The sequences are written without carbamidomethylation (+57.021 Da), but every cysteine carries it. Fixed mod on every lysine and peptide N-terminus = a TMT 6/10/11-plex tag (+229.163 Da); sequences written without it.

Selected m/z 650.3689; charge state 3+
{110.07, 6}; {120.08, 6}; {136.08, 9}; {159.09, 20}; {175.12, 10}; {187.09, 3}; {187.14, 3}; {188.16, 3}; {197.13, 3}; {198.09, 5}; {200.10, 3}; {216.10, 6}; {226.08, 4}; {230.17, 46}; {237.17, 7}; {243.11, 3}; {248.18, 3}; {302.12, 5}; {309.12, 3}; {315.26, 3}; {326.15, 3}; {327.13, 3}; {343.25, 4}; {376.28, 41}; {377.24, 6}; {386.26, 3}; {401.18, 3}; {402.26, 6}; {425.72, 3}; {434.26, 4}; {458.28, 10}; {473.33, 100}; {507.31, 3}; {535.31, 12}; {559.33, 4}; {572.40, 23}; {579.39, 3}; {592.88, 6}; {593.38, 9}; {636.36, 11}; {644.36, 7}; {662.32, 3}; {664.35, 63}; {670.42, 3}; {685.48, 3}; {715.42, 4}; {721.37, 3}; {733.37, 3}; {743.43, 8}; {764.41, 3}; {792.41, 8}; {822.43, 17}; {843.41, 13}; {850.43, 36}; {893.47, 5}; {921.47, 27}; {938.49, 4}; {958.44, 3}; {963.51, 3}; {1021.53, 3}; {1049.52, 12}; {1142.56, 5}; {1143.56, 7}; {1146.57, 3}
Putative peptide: FGTEWAQNTIVPK 0.99
Chemical formula: C85[13C]8H143N19[15N]2O24 | Monoisotopic mass: 1948.0824 Da | Precursor mass error: +1.3 ppm | Backbone bonds with an ion: 11 of 12 | Observed mass: 1948.085 Da | Order taken from the database: N8-T9
Ions assigned: Imm-F at 120.08 | Imm-W at 159.09 | internal VP at 197.13 | internal NT-H2O at 198.09 | internal AQ at 200.10 | internal NT at 216.10 | tag ion at 230.17 | y2^2 at 237.17 | internal QN at 243.11 | y1 at 376.28 | b1 at 377.24 | b2 at 434.26 | y2 at 473.33 | a3 at 507.31 | b3 at 535.31 | y3 at 572.40 | a4 at 636.36 | prec-H2O^3 at 644.36 | b4 at 664.35 | y4 at 685.48 | a5 at 822.43 | b5 at 850.43 | a6 at 893.47 | b6 at 921.47 | a7 at 1021.53 | b7 at 1049.52
Probably mixed in: LDWVYGYR/2 at m/z 650.85, with y1 at 175.12 | b2 at 458.28 | b4 at 743.43 | y6 at 843.41 | y7 at 958.44 | b6 at 963.51

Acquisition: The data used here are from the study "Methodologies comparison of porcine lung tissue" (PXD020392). Material from Sus scrofa domesticus was analysed. The proteins had been digested by trypsin. MS instrument: Orbitrap Fusion Lumos | fragmentation: HCD.